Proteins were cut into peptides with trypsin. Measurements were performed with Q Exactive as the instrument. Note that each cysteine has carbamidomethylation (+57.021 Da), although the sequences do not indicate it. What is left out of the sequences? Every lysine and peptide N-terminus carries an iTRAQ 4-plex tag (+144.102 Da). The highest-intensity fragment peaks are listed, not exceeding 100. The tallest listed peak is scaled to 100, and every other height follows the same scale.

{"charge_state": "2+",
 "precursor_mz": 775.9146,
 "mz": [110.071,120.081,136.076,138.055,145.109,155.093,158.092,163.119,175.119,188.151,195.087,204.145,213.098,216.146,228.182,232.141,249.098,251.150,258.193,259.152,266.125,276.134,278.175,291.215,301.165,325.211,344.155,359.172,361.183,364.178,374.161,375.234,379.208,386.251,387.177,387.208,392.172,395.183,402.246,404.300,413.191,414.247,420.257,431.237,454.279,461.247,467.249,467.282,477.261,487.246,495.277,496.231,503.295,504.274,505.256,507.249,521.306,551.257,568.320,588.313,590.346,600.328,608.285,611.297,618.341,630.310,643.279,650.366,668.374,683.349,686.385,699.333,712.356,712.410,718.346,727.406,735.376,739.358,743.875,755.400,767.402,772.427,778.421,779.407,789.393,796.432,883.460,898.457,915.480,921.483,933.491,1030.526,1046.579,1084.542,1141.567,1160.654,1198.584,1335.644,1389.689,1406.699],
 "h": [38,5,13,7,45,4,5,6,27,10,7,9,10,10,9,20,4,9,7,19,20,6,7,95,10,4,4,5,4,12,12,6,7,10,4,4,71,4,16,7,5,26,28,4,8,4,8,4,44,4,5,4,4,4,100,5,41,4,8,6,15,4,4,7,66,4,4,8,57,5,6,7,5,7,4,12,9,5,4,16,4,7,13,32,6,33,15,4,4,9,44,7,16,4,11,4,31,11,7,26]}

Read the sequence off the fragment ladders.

Precursor record: m/z 775.9146 | charge 2+ | neutral mass 1549.815 Da.

y ladder as read from the C-terminus, with water plus a proton (19.018) as the base:
y1 291.215: +272.197 = K(+144.10)
y2 420.257: +129.042 = E
y3 521.306: +101.049 = T
y4 668.374: +147.068 = F
y5 796.432: +128.058 = Q
y6 933.491: +137.059 = H
y7 1046.579: +113.088 = L/I
From the final y ion to the full peptide (MH+): 504.24 = a stretch of undetermined residues

b fragments, read from the N-terminus, starting with one proton (1.007):
b1 232.141: +231.134 = S with the terminal +144.10
b2 392.172: +160.031 = C(+57.02)
b3 505.256: +113.084 = L/I
b4 618.341: +113.085 = L/I
b5 755.400: +137.059 = H
b6 883.460: +128.060 = Q
b7 1030.526: +147.066 = F
Last b -> MH+ - H2O (whole peptide): 502.29 = a stretch of undetermined residues

The spectrum is assigned to SCLLHQFTEK, calculated mass 1549.817 Da. The steps do not tell L from I, so the letters chosen there are not shown by the ladders.

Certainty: firm, 99%
Fragment ions:
y1 +K: 291.215
y2 +E: 420.257
y3 +T: 521.306
y4 +F: 668.374
y5 +Q: 796.432
y6 +H: 933.491
y6(2+): 467.249
y7 +L: 1046.579
b1 +S: 232.141
b2 +C: 392.172
b3 +L: 505.256
b4 +L: 618.341
b5 +H: 755.400
b6 +Q: 883.460
b7 +F: 1030.526
y2-H2O: 402.246
y3-H2O: 503.295
y3-NH3: 504.274
y4-H2O: 650.366
y5-H2O: 778.421
y5-NH3: 779.407
y6-H2O: 915.480
b2-H2O: 374.161
b3-H2O: 487.246
b4-H2O: 600.328
b7-NH3(2+): 507.249
a1: 204.145
a2: 364.178
a3: 477.261
a4: 590.346
a5: 727.406
prec-NH3(2+): 767.402
internal LH: 251.150
internal HQ: 266.125
internal QF: 276.134
internal LHQ: 379.208
internal CLL: 387.208
internal HQF: 413.191
H immonium: 110.071
F immonium: 120.081
cleaved tag: 145.109